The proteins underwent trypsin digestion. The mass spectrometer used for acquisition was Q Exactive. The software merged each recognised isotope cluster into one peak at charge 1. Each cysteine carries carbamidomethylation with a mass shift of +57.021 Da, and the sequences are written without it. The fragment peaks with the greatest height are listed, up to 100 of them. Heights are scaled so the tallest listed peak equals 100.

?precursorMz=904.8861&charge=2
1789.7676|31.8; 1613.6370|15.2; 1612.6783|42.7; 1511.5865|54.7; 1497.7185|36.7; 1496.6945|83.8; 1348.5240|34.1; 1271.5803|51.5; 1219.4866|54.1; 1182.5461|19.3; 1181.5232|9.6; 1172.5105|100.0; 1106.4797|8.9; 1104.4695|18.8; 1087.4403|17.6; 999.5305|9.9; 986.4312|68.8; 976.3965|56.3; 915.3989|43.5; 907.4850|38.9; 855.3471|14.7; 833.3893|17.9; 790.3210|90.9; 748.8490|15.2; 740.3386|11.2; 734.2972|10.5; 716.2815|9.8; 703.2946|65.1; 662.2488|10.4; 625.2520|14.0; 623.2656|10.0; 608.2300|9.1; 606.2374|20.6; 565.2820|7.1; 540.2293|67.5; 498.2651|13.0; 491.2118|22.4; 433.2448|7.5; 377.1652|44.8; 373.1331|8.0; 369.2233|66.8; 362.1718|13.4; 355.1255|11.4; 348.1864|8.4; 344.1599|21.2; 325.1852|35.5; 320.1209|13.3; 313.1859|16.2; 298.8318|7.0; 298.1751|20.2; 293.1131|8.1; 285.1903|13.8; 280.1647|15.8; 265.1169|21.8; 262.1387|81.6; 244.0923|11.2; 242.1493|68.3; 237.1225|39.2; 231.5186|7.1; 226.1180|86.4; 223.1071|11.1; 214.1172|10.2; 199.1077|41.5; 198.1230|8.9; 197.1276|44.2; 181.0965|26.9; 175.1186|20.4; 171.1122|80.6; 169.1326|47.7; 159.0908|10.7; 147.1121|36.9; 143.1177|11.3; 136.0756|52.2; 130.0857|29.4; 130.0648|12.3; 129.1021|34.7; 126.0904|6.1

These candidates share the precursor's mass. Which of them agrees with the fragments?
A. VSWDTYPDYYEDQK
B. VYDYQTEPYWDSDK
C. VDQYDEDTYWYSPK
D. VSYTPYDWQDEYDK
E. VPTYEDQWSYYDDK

VPTYEDQWSYYDDK, choice E. Matched b and y ion counts: 2 for A, 3 for B, 2 for C, 3 for D and 15 for E.

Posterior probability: 99%
Peak assignments:
m/z 129.1021: y1-18
m/z 130.0857: y1-17
m/z 136.0756: Imm-Y
m/z 147.1121: y1
m/z 159.0908: Imm-W
m/z 169.1326: a2
m/z 197.1276: b2
m/z 262.1387: y2
m/z 280.1647: b3-18
m/z 298.1751: b3
m/z 344.1599: internal PTY-18
m/z 355.1255: internal EDQ-18
m/z 362.1718: internal PTY
m/z 373.1331: internal EDQ
m/z 377.1652: y3
m/z 491.2118: internal PTYE
m/z 540.2293: y4
m/z 606.2374: internal PTYED
m/z 703.2946: y5
m/z 734.2972: internal PTYEDQ
m/z 790.3210: y6
m/z 855.3471: y13(2+)
m/z 976.3965: y7
m/z 1087.4403: y8-17
m/z 1104.4695: y8
m/z 1106.4797: b9
m/z 1219.4866: y9
m/z 1348.5240: y10
m/z 1511.5865: y11